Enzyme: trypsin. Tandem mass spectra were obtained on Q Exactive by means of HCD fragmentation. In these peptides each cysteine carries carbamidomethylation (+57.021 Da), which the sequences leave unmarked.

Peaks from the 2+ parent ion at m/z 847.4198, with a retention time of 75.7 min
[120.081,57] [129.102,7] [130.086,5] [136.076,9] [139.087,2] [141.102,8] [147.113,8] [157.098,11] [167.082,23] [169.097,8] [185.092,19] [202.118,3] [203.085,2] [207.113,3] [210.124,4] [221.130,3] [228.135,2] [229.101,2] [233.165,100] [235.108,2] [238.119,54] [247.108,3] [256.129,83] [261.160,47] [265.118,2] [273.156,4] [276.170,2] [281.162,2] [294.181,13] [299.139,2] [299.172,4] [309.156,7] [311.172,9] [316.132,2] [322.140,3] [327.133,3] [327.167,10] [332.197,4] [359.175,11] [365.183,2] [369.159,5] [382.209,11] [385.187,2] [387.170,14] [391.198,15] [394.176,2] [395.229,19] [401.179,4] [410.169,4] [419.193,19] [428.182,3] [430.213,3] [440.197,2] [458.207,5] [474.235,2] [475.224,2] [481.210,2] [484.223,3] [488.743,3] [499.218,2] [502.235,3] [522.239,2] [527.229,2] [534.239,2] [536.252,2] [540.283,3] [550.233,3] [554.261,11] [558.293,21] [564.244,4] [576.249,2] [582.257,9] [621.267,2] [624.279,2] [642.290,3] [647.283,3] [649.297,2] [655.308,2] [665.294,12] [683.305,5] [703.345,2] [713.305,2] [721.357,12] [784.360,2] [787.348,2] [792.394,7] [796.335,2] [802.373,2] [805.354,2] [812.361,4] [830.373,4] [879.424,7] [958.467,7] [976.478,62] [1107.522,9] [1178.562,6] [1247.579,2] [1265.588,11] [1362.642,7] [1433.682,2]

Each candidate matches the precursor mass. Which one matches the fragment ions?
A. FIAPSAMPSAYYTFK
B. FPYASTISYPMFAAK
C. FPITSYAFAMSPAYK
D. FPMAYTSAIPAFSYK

(A)
How many b and y ions match? 17 for A, 1 for B, 1 for C and 1 for D.

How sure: 99%
Annotated peaks: 120.081: immonium F, 129.102: y1-H2O, 130.086: y1-NH3, 136.076: immonium Y, 141.102: internal-AP-CO, 147.113: y1, 157.098: internal-PS-CO, 167.082: internal-PS-H2O, 169.097: internal-AP, 185.092: internal-PS, 203.085: internal-AM, 207.113: internal-AY-CO, 229.101: internal-MP, 233.165: a2, 235.108: internal-AY, 238.119: internal-APS-H2O, 247.108: internal-YT-H2O, 256.129: internal-APS, 261.160: b2, 265.118: internal-YT, 276.170: y2-H2O, 294.181: y2, 299.139: internal-YY-CO, 316.132: internal-MPS, 322.140: internal-SAY, 327.133: internal-YY, 327.167: internal-APSA, 332.197: b3, 387.170: internal-PSAM, 395.229: y3, 410.169: internal-YYT-H2O, 419.193: internal-PSAY, 428.182: internal-YYT, 484.223: internal-PSAMP, 488.743: y8 2+, 499.218: internal-AYYT, 540.283: y4-H2O, 554.261: y9 2+, 558.293: y4, 582.257: internal-PSAYY, 683.305: internal-PSAYYT, 703.345: y5-H2O, 721.357: y5, 792.394: y6, 879.424: y7, 958.467: y8-H2O, 976.478: y8, 1107.522: y9, 1178.562: y10, 1247.579: y11-H2O, 1265.588: y11, 1362.642: y12, 1433.682: y13